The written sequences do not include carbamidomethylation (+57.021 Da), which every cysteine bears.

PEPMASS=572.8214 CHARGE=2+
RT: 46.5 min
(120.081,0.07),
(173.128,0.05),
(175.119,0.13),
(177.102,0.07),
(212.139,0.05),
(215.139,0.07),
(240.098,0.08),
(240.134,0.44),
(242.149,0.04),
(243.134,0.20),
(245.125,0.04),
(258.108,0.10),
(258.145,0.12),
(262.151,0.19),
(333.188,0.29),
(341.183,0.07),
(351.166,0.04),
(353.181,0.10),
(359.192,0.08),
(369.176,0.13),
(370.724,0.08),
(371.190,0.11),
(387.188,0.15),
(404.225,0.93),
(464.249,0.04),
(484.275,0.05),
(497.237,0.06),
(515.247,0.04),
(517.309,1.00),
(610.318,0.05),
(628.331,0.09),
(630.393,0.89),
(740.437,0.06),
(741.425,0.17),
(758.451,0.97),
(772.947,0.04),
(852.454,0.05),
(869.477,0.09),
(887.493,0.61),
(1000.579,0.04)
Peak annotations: y1 +R = 175.119, y2 +S = 262.151, y3 +A = 333.188, y4 +A = 404.225, y5 +I = 517.309, y6 +L = 630.393, y7 +Q = 758.451, y8 +E = 887.493, y9 +L = 1000.579, b3 +GSL = 258.145, b4 +E = 387.188, b5 +Q = 515.247, b6 +L = 628.331, y2-NH3 = 245.125, y7-H2O = 740.437, y7-H2O²⁺ = 370.724, y8-H2O = 869.477, b3-H2O = 240.134, b4-H2O = 369.176, b5-H2O = 497.237, b6-H2O = 610.318, a4 = 359.192, internal LE-CO = 215.139, internal EQ-H2O = 240.098, internal QL = 242.149, internal LE = 243.134, internal EQ = 258.108, internal LEQ-H2O = 353.181, internal LEQ = 371.190, internal LEQL = 484.275
Peptide matches:
1) GSLEQLIAASR (prob. 99%)
Mods: none | Molecular formula: C48H85N15O17 | Precursor error: +3.0 ppm | Share of listed intensity explained: 92% | Bond coverage: 9 of 10 | Source protein: DNA excision repair protein ERCC-1 (ERCC1, P07992) | Protein's organism: Homo sapiens | Residues the ladder does not order: G1-S2

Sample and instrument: Species of origin: Homo sapiens. Fragmented by HCD.